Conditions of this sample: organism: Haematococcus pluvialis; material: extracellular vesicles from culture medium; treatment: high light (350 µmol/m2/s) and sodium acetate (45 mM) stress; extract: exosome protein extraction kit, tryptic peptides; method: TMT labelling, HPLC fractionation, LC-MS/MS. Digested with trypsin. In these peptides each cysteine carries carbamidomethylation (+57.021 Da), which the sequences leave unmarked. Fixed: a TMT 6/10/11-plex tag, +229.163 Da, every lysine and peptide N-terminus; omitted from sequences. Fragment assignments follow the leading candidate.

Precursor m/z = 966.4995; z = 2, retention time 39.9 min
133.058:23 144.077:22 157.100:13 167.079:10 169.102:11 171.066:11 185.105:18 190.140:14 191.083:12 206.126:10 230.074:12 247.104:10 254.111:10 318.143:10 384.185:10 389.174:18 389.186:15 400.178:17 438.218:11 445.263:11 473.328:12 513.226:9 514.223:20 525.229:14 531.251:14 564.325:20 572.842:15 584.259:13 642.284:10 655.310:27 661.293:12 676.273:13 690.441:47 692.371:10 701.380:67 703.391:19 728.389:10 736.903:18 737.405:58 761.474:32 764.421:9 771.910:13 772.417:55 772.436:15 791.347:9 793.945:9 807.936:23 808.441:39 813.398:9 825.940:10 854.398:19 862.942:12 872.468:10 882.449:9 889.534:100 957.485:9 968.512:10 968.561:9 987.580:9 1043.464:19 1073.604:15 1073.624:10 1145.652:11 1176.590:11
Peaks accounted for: 247.104 y3, 318.143 y4, 389.174 y5, 531.251 y7, 1043.464 y12, 690.441 b4, 761.474 b5, 889.534 b6, 1073.624 b8, 230.074 y3-17, 514.223 y7-17, 642.284 y8-18, 968.561 b7-18, 957.485 parent-18(2+), 384.185 AQPS internal, 513.226 PSAQE internal
ID: FITVAQPSAQEAAAAGGN
Certainty: 90%
Also possible: none
Modifications: only the fixed ones
Molecular formula: C81[13C]4H135N22[15N]O28
Theoretical neutral mass: 1930.9951 Da
Error: -5.5 ppm
Share of listed intensity explained: 29%
Backbone bonds with an ion: 8 of 17
Measured neutral mass: 1930.984 Da
Residues whose order the peaks leave open: F1-V4, P7-S8, A9-E11, G16-N18